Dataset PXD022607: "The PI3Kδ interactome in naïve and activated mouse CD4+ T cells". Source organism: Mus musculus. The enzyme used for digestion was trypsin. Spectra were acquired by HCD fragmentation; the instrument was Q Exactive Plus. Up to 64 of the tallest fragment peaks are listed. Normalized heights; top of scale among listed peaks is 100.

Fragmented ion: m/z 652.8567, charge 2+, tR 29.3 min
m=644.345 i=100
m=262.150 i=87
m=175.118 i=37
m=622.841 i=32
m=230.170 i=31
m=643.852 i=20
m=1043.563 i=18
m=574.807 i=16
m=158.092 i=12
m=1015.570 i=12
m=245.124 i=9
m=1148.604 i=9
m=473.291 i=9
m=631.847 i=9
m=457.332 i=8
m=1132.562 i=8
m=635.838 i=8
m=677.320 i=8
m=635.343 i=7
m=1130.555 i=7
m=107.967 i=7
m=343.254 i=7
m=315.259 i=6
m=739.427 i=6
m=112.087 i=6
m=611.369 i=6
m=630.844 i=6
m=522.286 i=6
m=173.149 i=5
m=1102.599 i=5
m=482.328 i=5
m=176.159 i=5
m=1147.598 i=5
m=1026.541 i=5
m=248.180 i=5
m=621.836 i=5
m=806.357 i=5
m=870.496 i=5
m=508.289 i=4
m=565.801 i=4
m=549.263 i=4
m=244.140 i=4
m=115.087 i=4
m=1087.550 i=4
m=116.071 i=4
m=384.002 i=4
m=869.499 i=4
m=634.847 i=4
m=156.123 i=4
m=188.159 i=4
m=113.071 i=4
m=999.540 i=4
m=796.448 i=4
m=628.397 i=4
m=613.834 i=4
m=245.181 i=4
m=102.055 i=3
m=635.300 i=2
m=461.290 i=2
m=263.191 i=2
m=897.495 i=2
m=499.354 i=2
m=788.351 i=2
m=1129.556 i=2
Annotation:
imm. E: 102.055
imm. R-NH3: 112.087
y1-NH3: 158.092
y1: 175.118
whole tag: 230.170
y2-H2O: 244.140
y2-NH3: 245.124
y2: 262.150
a1: 315.259
b1: 343.254
b2-NH3: 482.328
b2: 499.354
b7^2: 522.286
y5: 549.263
b8^2: 565.801
b3-NH3: 611.369
b3: 628.397
p-H2O^2: 643.852
p-NH3^2: 644.345
y6: 677.320
b4-NH3: 739.427
y7-H2O: 788.351
b5-NH3: 796.448
y7: 806.357
b6-NH3: 897.495
a7: 1015.570
b7-NH3: 1026.541
b7: 1043.563
Hits:
1. [TMT6plex]-LREQGTESR (99%)
Modifications: a TMT 6/10/11-plex tag on the N-terminus
Chemical formula: C50[13C]4H94N17[15N]O19
Calculated monoisotopic mass: 1303.7047 Da
Mass error: -4.5 ppm
Explained intensity: 65%
Source protein: Lamina-associated polypeptide 2, isoforms alpha/zeta (Tmpo, Q61033)
Position in protein: 148-156
Observed mass: 1303.699 Da